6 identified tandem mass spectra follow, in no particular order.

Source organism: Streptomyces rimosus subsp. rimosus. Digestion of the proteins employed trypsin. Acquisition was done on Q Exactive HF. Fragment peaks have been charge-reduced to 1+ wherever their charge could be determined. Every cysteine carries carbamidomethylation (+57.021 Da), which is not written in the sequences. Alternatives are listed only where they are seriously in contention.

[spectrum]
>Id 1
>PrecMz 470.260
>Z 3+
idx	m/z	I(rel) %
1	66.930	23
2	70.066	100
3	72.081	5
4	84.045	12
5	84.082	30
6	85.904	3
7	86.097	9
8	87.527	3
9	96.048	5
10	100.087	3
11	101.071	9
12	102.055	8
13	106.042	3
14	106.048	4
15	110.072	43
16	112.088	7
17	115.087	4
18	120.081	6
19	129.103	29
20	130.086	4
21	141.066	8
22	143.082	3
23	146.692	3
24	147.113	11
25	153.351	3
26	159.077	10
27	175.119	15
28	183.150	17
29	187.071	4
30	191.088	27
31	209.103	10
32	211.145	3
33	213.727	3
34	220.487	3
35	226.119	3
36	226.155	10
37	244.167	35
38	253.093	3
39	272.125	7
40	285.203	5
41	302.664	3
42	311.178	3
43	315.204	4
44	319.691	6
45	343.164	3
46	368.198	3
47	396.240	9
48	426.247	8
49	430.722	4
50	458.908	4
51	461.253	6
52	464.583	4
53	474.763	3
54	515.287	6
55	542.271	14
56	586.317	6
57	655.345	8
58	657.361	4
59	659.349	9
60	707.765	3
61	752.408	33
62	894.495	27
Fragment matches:
147.113: y1
244.167: y2
315.204: y3
515.287: y5
586.317: y6
657.361: y7
285.203: b2
319.691: b5++
752.408: b6
894.495: b8
129.103: y1-H2O
130.086: y1-NH3
226.155: y2-H2O
311.178: b5-NH3++
368.198: b6-NH3++
474.763: b9-NH3++
464.583: prec-NH3+++
272.125: AAE internal
343.164: AAAE internal
70.066: imm P
84.045: imm E-H2O
84.082: imm K-NH3
101.071: imm Q
102.055: imm E
112.088: imm R-NH3
Proposed sequence: RKPQQNAAAEAPK, 0.99
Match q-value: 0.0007

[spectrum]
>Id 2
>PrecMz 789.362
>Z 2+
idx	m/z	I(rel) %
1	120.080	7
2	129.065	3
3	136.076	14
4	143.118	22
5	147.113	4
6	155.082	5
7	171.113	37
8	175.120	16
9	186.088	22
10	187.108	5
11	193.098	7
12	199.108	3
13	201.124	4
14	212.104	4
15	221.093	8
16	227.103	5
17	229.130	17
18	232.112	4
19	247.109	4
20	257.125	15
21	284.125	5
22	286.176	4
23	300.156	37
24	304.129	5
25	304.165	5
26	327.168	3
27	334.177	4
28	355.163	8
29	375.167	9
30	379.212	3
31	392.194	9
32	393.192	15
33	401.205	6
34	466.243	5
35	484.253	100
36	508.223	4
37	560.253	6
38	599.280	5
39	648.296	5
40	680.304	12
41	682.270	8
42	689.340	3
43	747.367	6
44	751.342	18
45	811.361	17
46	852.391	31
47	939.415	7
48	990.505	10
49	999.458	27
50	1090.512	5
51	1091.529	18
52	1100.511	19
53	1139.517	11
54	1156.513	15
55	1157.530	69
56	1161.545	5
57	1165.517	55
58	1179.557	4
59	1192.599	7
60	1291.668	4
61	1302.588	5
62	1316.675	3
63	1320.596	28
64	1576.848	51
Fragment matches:
175.120: y1
393.192: y3
508.223: y4
680.304: y6
751.342: y7
852.391: y8
999.458: y9
1100.511: y10
1157.530: y11
1320.596: y12
129.065: b2
186.088: b3
257.125: b4
1139.517: y11-H2O
1302.588: y12-H2O
560.253: b7-H2O
229.130: a4
120.080: imm F
136.076: imm Y
Proposed sequence: GAGAYGTFTATADMSR as its M+1 isotope, 0.99
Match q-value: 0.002

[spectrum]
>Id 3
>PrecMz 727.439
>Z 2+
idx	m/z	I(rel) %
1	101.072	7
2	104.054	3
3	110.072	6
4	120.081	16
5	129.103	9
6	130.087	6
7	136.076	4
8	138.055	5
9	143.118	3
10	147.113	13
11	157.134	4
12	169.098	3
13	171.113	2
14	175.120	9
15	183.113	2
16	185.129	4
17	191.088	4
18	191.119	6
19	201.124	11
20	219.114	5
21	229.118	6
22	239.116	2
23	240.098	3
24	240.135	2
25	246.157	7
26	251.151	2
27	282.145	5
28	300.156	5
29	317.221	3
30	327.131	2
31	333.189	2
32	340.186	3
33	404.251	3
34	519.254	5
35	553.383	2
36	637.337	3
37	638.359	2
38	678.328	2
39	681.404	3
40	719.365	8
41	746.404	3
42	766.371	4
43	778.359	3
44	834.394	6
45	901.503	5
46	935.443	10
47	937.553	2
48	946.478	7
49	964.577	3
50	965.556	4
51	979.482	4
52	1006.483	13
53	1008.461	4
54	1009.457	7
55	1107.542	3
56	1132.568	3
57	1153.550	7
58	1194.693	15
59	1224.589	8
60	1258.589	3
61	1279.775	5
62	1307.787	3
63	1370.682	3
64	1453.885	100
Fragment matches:
147.113: y1
317.221: y3
404.251: y4
901.503: y9
185.129: b2
553.383: b5
937.553: b9
1194.693: b12
1307.787: b13
129.103: y1-H2O
130.087: y1-NH3
157.134: a2
1279.775: a13
1453.885: prec
Proposed sequence: ALLVRPGTELSGIK, 0.90
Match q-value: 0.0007

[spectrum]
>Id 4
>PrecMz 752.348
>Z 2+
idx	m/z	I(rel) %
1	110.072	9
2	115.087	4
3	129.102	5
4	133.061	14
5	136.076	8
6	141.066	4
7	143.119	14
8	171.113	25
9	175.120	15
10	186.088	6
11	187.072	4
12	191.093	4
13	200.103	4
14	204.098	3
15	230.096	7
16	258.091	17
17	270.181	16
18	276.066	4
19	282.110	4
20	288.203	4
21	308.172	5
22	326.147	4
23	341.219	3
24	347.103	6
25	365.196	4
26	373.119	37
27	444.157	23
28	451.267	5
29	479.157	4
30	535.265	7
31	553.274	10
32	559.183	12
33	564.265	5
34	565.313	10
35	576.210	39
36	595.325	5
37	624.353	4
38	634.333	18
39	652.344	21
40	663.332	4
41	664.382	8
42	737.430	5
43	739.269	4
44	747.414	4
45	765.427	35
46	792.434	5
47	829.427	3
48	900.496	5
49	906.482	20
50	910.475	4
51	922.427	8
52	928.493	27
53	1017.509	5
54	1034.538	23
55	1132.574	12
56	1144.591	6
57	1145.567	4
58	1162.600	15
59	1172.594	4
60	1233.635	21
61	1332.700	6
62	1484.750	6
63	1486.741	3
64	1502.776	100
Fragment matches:
133.061: y1
204.098: y2
479.157: y4
576.210: y5
739.269: y6
171.113: b2
308.172: b3
365.196: b4
553.274: b6
652.344: b7
765.427: b8
928.493: b9
186.088: y2-H2O
187.072: y2-NH3
559.183: y5-NH3
535.265: b6-H2O
634.333: b7-H2O
747.414: b8-H2O
910.475: b9-H2O
143.119: a2
624.353: a7
737.430: a8
900.496: a9
347.103: CDA internal
373.119: PCD internal
444.157: PCDA internal
110.072: imm H
136.076: imm Y
Proposed sequence: AVHGSTVLYPCDAN, 0.99
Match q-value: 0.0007

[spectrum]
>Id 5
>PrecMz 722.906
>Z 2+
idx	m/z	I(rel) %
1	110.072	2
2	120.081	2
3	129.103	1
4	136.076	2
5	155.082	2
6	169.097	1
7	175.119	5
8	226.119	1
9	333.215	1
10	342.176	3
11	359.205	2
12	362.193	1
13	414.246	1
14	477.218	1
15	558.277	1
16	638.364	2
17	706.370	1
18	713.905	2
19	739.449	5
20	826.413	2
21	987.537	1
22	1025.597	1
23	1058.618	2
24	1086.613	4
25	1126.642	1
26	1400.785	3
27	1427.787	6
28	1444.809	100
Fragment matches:
175.119: y1
359.205: y3
739.449: y7
155.082: b2
706.370: b6
987.537: b9
1086.613: b10
342.176: y3-NH3
1025.597: y9-NH3
1126.642: y10-NH3
1058.618: a10
713.905: prec-H2O++
1444.809: prec
120.081: imm F
Proposed sequence: PGFTFRPLAVPSR, 0.90
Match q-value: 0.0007

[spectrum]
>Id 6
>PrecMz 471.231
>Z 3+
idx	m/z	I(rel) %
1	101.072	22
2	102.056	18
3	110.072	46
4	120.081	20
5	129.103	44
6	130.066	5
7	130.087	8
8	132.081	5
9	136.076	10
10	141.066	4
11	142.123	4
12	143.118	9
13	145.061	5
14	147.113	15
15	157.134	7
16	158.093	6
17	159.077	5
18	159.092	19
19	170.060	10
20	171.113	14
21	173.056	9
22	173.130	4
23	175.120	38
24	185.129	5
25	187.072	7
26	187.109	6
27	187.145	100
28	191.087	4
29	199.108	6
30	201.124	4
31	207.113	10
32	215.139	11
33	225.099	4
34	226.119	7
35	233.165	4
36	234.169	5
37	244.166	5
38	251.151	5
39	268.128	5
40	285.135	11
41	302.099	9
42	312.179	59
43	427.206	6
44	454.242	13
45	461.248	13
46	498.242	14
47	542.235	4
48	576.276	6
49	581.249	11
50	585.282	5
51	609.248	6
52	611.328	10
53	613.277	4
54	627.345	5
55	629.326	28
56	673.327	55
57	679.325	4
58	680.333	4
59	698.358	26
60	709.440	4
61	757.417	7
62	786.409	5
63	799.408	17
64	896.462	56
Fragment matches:
175.120: y1
312.179: y2
427.206: y3
498.242: y4
611.328: y5
698.358: y6
799.408: y7
896.462: y8
215.139: b2
158.093: y1-NH3
187.145: a2
145.061: N[Deamidated]G-CO internal
157.134: LA-CO internal
159.077: GE-CO internal
171.113: PT-CO internal
173.056: N[Deamidated]G internal
173.130: SL-CO internal
185.129: LA internal
187.072: GE internal
199.108: PT internal
201.124: SL internal
302.099: N[Deamidated]GE internal
102.056: imm E
110.072: imm H
Proposed sequence: TLN[Deamidated]GEPTSLADHR, 0.95
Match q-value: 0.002